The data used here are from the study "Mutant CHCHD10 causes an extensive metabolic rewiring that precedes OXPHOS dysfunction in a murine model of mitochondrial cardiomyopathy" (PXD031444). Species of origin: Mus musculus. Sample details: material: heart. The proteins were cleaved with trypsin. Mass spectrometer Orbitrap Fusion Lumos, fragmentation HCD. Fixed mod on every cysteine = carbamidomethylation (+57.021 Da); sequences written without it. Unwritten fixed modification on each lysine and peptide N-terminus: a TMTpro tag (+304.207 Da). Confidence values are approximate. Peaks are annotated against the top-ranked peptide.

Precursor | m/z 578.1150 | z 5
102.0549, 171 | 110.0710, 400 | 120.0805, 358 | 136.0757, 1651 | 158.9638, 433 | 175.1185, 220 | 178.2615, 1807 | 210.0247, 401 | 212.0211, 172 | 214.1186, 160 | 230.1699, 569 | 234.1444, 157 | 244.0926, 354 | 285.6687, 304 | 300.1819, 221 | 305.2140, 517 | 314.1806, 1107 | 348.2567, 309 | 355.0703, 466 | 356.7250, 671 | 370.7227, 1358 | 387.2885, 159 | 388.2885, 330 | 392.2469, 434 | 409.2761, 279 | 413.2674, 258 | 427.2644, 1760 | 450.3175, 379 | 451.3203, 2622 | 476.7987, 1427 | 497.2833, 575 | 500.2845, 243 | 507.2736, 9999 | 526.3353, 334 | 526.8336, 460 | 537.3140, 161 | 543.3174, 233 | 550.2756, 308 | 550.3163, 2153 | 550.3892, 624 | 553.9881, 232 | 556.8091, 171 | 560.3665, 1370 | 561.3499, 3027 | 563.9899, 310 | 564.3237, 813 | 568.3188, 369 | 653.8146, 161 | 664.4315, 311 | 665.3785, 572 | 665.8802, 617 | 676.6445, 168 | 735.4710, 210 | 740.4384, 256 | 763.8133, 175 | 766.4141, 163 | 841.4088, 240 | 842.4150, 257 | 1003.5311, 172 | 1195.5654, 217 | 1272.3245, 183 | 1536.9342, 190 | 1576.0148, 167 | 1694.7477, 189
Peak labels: immonium E (102.0549), immonium H (110.0710), immonium Y (136.0757), b3++ (285.6687), cleaved tag (305.2140), b4++ (314.1806), b5++ (370.7227), b6++ (427.2644), y1 (451.3203), b7++ (476.7987), b8++ (526.3353), y2 (550.3892), y3 (664.4315), b10++ (665.3785), b10++ iso1 (665.8802), y4 (735.4710), b5 (740.4384)
Proposed peptide: GAHGIIVVYDVTDQESYANVK (firm, 99%)
Mods: only the fixed ones | Formula: C117[13C]14H206N28[15N]4O40 | Calculated monoisotopic mass: 2885.5420 Da | Precursor error: -1.2 ppm | Backbone bonds with an ion: 11 of 20 | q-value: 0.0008 | Protein match: Ras-related protein Rab-1B (Rab1b, Q9D1G1) | Organism: Mus musculus